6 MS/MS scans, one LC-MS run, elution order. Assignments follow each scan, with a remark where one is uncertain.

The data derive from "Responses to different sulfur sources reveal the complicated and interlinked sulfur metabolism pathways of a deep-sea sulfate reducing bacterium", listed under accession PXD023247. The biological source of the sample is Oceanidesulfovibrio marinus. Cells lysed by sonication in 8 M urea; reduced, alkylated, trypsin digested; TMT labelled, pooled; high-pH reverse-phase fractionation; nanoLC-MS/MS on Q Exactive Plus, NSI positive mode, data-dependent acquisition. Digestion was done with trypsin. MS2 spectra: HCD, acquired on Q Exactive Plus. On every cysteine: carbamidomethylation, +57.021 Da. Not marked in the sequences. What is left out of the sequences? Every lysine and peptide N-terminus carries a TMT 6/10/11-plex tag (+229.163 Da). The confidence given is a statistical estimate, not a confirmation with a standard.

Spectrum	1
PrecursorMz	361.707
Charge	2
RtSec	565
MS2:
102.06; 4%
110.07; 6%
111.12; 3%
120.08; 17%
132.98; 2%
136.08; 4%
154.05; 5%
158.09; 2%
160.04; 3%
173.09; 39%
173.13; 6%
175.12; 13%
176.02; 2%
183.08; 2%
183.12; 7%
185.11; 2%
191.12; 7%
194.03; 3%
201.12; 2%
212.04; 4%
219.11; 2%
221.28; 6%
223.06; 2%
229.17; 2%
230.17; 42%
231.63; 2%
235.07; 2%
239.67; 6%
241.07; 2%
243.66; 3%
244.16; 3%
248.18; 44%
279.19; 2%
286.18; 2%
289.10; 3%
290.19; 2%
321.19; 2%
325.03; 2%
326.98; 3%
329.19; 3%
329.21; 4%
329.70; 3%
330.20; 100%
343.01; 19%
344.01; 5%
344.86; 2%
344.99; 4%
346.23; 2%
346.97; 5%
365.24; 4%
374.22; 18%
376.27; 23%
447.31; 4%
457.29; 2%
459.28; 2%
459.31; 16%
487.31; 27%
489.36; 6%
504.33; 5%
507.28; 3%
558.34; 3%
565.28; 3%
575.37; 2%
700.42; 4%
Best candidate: no peptide assigned

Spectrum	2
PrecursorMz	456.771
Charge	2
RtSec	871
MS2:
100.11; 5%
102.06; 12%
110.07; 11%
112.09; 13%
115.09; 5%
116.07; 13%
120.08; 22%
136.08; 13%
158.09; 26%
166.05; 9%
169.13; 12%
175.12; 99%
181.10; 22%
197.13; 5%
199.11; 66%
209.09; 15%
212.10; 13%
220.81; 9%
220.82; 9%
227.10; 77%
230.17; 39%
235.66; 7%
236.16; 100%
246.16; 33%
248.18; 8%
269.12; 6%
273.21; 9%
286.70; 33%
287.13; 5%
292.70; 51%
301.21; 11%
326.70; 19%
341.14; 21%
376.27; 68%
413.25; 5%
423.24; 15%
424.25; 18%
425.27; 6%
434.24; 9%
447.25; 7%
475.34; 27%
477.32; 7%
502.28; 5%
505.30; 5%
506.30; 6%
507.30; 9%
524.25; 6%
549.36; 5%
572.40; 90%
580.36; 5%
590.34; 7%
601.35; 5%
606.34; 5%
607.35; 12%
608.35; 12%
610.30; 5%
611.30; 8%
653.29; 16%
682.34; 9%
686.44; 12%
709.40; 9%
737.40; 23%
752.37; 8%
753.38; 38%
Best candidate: no confident match

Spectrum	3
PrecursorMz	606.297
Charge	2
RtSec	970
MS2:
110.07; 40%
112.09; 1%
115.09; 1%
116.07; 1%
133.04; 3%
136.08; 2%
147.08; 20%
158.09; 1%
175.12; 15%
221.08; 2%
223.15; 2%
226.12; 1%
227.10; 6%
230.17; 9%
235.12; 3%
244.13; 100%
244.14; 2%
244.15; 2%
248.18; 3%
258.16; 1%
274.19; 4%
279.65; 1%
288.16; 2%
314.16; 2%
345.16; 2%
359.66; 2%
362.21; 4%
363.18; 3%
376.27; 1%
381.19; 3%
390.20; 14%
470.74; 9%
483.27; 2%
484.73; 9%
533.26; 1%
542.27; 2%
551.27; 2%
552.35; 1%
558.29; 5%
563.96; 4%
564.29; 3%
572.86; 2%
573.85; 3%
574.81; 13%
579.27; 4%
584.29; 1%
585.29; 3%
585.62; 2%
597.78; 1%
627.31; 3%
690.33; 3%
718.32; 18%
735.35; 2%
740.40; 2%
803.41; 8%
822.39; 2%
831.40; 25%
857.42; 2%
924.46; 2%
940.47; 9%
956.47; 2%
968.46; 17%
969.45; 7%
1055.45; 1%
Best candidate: unassigned

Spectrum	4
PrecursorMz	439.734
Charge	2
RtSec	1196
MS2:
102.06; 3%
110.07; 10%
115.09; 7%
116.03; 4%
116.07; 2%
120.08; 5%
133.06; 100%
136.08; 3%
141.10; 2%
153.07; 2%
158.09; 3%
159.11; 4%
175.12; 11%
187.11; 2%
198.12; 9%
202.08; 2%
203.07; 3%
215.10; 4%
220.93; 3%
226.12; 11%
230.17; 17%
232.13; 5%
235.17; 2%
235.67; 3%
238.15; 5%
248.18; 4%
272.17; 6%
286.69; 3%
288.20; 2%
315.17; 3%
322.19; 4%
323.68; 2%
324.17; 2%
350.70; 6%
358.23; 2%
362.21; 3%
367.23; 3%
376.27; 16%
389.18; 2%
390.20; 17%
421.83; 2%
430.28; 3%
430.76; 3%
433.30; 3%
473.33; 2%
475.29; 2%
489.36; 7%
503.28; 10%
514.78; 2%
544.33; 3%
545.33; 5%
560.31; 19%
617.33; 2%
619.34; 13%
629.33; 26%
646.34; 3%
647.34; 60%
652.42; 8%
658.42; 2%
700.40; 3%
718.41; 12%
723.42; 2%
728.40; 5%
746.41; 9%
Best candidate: unknown

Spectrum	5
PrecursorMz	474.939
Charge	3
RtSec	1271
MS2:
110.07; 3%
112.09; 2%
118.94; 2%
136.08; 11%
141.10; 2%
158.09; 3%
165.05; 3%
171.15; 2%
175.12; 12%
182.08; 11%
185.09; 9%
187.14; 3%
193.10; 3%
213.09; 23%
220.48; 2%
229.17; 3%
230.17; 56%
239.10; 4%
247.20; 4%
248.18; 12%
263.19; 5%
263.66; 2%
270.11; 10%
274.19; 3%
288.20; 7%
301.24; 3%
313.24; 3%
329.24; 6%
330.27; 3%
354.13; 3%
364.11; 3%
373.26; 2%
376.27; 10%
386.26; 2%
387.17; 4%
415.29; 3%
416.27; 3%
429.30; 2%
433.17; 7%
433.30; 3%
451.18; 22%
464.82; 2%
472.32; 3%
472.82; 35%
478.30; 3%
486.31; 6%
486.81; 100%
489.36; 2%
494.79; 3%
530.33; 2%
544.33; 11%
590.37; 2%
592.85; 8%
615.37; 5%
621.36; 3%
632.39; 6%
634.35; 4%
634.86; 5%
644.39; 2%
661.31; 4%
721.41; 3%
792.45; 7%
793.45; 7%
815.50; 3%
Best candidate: not identified

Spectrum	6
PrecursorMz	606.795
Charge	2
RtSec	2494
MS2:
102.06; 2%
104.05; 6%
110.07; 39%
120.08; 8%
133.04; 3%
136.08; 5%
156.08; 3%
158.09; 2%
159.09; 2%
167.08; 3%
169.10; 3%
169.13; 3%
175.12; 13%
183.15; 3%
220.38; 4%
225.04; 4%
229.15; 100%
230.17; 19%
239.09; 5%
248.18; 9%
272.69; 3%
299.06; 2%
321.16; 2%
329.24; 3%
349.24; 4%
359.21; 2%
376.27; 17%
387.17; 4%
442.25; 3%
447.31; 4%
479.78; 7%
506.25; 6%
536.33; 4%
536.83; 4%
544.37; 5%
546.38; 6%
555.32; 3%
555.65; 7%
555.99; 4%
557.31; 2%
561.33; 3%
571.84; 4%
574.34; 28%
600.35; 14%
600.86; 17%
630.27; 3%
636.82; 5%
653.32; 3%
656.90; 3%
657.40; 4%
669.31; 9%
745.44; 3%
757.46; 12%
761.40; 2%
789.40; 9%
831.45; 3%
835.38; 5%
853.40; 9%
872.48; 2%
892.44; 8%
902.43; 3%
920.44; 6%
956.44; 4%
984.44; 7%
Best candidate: unknown